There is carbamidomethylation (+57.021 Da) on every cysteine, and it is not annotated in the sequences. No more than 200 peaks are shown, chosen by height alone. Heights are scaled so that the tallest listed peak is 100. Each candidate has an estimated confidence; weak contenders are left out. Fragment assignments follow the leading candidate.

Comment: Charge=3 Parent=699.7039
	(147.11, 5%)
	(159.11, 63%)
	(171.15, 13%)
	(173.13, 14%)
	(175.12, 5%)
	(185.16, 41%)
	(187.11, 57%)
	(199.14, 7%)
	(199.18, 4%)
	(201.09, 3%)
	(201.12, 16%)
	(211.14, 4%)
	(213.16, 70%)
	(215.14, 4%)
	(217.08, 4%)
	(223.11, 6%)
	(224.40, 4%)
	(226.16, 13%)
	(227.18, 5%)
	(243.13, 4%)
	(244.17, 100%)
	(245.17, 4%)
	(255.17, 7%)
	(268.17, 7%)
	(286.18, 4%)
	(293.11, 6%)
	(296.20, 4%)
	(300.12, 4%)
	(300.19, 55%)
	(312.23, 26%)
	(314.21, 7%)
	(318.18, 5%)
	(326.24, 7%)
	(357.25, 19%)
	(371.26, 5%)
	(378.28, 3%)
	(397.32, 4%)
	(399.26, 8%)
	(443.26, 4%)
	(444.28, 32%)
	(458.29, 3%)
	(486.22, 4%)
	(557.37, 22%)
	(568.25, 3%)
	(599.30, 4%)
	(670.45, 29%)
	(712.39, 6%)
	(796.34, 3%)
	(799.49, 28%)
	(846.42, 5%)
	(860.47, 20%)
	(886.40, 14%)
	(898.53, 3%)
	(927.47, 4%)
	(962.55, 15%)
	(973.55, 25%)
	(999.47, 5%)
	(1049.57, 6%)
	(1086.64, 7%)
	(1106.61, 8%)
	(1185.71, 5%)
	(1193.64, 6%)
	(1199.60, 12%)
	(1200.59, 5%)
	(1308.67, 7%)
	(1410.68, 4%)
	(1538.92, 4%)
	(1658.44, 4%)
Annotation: y1 at 147.11 | y2 at 244.17 | y3 at 357.25 | y4 at 444.28 | y5 at 557.37 | y6 at 670.45 | y7 at 799.49 | y10 at 1106.61 | y11 at 1193.64 | y12 at 1308.67 | b2 at 187.11 | b3 at 300.19 | b4 at 399.26 | y2-H2O at 226.16 | a2 at 159.11 | a4 at 371.26 | internal-VT-CO at 173.13 | internal-VL-CO at 185.16 | internal-LI-CO at 199.18 | internal-VT at 201.12 | internal-LP at 211.14 | internal-VL at 213.16 | internal-EL-CO at 215.14 | internal-TD at 217.08 | internal-LI at 227.18 | internal-EL at 243.13 | internal-YE at 293.11 | internal-LVT-H2O at 296.20 | internal-VLV at 312.23 | internal-LVT at 314.21
Candidates, best first:
* SVLVTSTTDSGSYELISLPK - secure
Bond coverage: 13 of 19; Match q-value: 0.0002; Measured neutral mass: 2096.090 Da

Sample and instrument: The specimen is from Verticillium dahliae JR2. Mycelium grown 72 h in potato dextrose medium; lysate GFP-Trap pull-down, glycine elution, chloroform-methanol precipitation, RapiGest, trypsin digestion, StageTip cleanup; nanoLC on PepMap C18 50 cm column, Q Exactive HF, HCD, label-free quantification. Sample details: strain: JR2; material: mycelium; medium: potato dextrose medium; time: 72 h growth; extract: GFP-Trap affinity pull-down. Protease for the digest: trypsin. The experiment used Q Exactive HF as its mass spectrometer. Fragment m/z values are singly charged equivalents where a charge could be assigned, and as recorded otherwise.